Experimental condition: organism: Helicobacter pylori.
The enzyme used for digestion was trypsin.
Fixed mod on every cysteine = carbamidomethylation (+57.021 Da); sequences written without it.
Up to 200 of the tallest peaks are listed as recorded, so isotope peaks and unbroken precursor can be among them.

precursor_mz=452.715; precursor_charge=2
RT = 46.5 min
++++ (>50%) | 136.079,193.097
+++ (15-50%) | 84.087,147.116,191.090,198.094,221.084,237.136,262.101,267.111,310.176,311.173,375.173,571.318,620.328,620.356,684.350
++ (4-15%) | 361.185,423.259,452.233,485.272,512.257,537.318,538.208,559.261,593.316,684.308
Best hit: GYM[Oxidation]NLYK, 95%
PTMs: oxidation on M3; Theoretical neutral mass: 903.4160 Da; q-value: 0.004; Observed mass: 903.415 Da; Residues whose order the peaks leave open: G1-Y2, M3-N4, Y6-K7
Fragment ions:
  193.097 a2
  310.176 y2
  423.259 y3
  684.350 y5